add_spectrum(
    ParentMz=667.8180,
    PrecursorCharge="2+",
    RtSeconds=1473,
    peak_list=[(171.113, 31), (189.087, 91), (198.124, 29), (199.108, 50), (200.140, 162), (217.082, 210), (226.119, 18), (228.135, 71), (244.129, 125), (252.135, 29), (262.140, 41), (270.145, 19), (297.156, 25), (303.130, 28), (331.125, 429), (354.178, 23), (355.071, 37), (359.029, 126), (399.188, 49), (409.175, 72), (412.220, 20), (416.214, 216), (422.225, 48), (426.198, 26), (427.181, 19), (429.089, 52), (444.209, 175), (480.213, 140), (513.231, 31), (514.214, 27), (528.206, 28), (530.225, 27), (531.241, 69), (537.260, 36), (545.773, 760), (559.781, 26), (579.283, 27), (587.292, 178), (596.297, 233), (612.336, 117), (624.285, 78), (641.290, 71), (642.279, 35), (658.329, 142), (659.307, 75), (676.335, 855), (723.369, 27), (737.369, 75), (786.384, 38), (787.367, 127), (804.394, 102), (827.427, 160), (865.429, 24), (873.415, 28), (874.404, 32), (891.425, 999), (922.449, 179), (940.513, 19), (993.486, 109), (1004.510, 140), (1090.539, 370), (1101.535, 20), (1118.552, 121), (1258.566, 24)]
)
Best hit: SENISQPVAM(+15.99)DK
Posterior probability: 0.99
PTMs: oxidation on M10; Calculated mass: 1333.6184 Da; Precursor mass error: +2.3 ppm; Cleavages seen: 9 of 11; Protein match: Glycine--tRNA ligase (glyQS, A0A142VAZ9); Residues: 2-13; Taxon: Dehalococcoides mccartyi
Fragment assignments: internal VA = 171.11; a_2 = 189.09; internal QP-CO = 198.12; internal NI-CO = 200.14; b_2 = 217.08; internal QP = 226.12; internal NI = 228.14; y_2-H2O = 244.13; y_2 = 262.14; a_3 = 303.13; b_3 = 331.13; y_3 = 409.18; a_4 = 416.21; b_4-H2O = 426.20; b_4-NH3 = 427.18; b_4 = 444.21; y_4 = 480.21; b_5-H2O = 513.23; b_5-NH3 = 514.21; internal PVAM(+15.99)D = 530.23; b_5 = 531.24; y_10++ = 559.78; y_5 = 579.28; y_6-CH4SO = 612.34; b_6-H2O = 641.29; b_6-NH3 = 642.28; y_6-H2O = 658.33; b_6 = 659.31; y_6 = 676.34; y_7-H2O = 786.38; y_7-NH3 = 787.37; y_7 = 804.39; y_8-CH4SO = 827.43; y_8-H2O = 873.42; y_8-NH3 = 874.40; y_8 = 891.43; y_9-CH4SO = 940.51; y_9 = 1004.51; y_10-NH3 = 1101.54; y_10 = 1118.55
Probable second peptide in the scan: AATPAGQLSDSSTK, charge 2, m/z 667.33; its peaks: b_5 = 412.22; y_4 = 422.23; y_6 = 624.29; y_7 = 737.37; y_8 = 865.43; y_9 = 922.45; y_10 = 993.49; y_11 = 1090.54

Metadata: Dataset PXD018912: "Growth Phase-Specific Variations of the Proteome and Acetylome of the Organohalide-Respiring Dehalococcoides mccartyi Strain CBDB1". Biological source: Dehalococcoides mccartyi CBDB1. The study examines how the proteome and the lysine acetylome of the organohalide-respiring bacterium Dehalococcoides mccartyi strain CBDB1 change across growth phases when it grows on 1,2,3-trichlorobenzene. Triplicate cultures were harvested in exponential and stationary phase. A second experiment also covered the inoculum and a control culture without electron acceptor, alongside transcript quantification of reductive dehalogenase genes. Sample details: strain: CBDB1; material: cells; medium: carbonate-buffered synthetic medium with acetate, hydrogen and 1,2,3-trichlorobenzene. Enzymatic digestion was performed using trypsin.